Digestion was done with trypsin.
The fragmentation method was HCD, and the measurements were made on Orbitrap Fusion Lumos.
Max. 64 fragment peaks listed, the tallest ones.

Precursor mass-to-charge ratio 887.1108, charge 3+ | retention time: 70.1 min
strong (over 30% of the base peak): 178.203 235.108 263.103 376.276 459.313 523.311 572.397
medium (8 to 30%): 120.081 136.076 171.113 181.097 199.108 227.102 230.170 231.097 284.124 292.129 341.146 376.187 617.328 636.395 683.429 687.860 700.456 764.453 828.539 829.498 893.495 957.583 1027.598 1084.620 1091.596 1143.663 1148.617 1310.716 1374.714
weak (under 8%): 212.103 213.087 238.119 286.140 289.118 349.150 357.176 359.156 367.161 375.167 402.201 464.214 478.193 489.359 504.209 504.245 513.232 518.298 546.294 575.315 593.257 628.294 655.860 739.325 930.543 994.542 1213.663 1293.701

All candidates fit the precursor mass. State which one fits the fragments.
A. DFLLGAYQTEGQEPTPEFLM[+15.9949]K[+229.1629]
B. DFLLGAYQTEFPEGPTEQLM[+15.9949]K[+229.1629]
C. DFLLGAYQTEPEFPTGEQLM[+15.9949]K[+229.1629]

B
Per candidate, the matched b and y ions number 7 for A, 14 for B and 10 for C.

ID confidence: very strong, 99%
Interpreted peaks:
120.081	imm(F)
136.076	imm(Y)
230.170	tag ion
235.108	a2
263.103	b2
284.124	internal PEG
292.129	internal GAY
341.146	internal QTE-H2O
359.156	internal QTE
376.187	b3
376.276	y1
459.313	y2-CH4SO
464.214	internal AYQT
518.298	a5
523.311	y2
546.294	b5
572.397	y3-CH4SO
617.328	b6
636.395	y3
655.860	y10-CH4SO^2
687.860	y10^2
700.456	y4-CH4SO
764.453	y4
829.498	y5-CH4SO
893.495	y5
930.543	y6-CH4SO
994.542	y6
1027.598	y7-CH4SO
1084.620	y8-CH4SO
1091.596	y7
1148.617	y8
1213.663	y9-CH4SO
1310.716	y10-CH4SO
1374.714	y10